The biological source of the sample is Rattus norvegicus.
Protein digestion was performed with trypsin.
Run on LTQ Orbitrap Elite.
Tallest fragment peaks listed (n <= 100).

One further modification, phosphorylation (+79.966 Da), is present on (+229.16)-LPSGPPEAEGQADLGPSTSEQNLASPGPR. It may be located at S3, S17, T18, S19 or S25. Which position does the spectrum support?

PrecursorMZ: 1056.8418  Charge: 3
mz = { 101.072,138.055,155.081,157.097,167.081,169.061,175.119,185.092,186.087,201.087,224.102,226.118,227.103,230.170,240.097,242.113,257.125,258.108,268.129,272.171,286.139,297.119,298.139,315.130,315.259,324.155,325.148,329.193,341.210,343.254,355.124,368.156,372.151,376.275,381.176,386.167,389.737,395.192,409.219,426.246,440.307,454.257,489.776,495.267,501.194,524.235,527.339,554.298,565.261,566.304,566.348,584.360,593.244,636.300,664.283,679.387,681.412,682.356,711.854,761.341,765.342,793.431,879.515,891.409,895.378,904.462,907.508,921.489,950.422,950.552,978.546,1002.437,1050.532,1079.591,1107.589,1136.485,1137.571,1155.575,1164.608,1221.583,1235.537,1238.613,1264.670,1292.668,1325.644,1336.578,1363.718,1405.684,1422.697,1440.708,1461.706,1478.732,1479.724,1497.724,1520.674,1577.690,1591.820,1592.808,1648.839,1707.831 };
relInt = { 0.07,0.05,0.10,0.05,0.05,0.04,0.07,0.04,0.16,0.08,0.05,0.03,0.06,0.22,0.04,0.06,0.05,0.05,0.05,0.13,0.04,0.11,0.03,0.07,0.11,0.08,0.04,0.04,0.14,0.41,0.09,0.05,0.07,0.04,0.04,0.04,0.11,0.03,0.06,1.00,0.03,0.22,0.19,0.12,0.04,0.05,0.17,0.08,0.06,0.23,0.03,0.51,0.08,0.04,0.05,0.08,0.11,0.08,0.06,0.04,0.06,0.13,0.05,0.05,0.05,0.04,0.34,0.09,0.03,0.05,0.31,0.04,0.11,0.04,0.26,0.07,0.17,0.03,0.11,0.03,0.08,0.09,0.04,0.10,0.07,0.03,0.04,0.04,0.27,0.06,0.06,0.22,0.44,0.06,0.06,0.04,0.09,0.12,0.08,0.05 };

S25 is the site: (+229.16)-LPSGPPEAEGQADLGPSTSEQNLAS(+79.97)PGPR. The site that agrees with y5 at 593.244, y6 at 664.283 and y8 at 891.409 is S25 and not S19. With the modification on S25 there is a fit to y5 at 593.244, y6 at 664.283 and y8 at 891.409; with it on T18 there is not. Agreement with y5 at 593.244, y6 at 664.283 and y8 at 891.409 is found for S25 but not for S17.

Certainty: secure, 99%
Fragment matches: Imm-Q at 101.072, internal GP at 155.081, internal PS-CO at 157.097, internal PS-H2O at 167.081, y1 at 175.119, internal PS at 185.092, internal GQ at 186.087, internal EA at 201.087, internal PSG-H2O at 224.102, internal PE at 227.103, intact tag at 230.170, internal EQ-H2O at 240.097, internal PSG at 242.113, internal GQA at 257.125, internal EQ at 258.108, y2 at 272.171, internal DLG at 286.139, internal EGQ-H2O at 297.119, internal PEA at 298.139, internal EGQ at 315.130, a1 at 315.259, internal PPE at 324.155, y3 at 329.193, b1 at 343.254, internal EQN at 372.151, internal GPPE at 381.176, internal AEGQ at 386.167, internal PPEA at 395.192, y4-NH3 at 409.219, y4 at 426.246, b2 at 440.307, y5-H3PO4 at 495.267, internal PPEAE at 524.235, b3 at 527.339, internal PSGPPE at 565.261, y6-H3PO4 at 566.304, b4-H2O at 566.348, b4 at 584.360, y5 at 593.244, y6 at 664.283, y7-H3PO4 at 679.387, b5 at 681.412, y14-H3PO4²⁺ at 711.854, y8-H3PO4 at 793.431, a7 at 879.515, y8 at 891.409, b7 at 907.508, y9-H3PO4 at 921.489, a8 at 950.552, b8 at 978.546, y9-NH3 at 1002.437, y10-H3PO4 at 1050.532, a9 at 1079.591, b9 at 1107.589, y11-H3PO4 at 1137.571, b10 at 1164.608, y11 at 1235.537, y12-H3PO4 at 1238.613, a11 at 1264.670, b11 at 1292.668, y13-H3PO4 at 1325.644, y12 at 1336.578, y14-H3PO4 at 1422.697, b13-NH3 at 1461.706, b13 at 1478.732, y15-H3PO4 at 1479.724, y14 at 1520.674, y15 at 1577.690, b14 at 1591.820, y16-H3PO4 at 1592.808, b15 at 1648.839, y17-H3PO4 at 1707.831